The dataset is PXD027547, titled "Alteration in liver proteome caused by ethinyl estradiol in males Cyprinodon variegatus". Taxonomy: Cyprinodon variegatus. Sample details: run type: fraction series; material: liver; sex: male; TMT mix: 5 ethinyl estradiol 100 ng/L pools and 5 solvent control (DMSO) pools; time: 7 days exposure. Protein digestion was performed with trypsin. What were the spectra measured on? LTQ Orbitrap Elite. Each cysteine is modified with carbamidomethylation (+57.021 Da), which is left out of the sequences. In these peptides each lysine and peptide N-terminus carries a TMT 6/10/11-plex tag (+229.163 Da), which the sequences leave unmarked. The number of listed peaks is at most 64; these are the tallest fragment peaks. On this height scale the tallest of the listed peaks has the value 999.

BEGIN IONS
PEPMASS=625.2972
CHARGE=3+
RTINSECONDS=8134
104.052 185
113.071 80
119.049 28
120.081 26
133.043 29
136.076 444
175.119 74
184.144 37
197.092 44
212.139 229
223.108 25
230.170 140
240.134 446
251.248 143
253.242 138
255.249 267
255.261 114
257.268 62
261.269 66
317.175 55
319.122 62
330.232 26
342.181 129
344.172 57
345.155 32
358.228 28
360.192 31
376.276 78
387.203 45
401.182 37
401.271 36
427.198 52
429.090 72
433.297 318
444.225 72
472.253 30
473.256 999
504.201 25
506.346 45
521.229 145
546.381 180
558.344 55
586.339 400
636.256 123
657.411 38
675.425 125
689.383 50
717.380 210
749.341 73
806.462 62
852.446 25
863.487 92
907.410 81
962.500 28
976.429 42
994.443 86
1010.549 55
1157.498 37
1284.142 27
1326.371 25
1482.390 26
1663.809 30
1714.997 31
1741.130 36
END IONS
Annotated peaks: {"175.119": "y1", "521.229": "y3", "636.256": "y4", "749.341": "y5", "907.410": "y7", "994.443": "y8", "1157.498": "y9", "358.228": "b2", "473.256": "b3", "586.339": "b4", "717.380": "b5", "344.172": "y2-NH3", "504.201": "y3-NH3", "976.429": "y8-H2O", "330.232": "a2", "558.344": "a4", "689.383": "a5", "104.052": "imm. M", "133.043": "imm. C(cam)", "136.076": "imm. Y", "230.170": "tag ion"}
Peptide candidates:
1) GADIMYSGTIDCWR: 55%
2) GADIMYSGTLDCWR: 40%
These differ only by I and L, which have the same mass.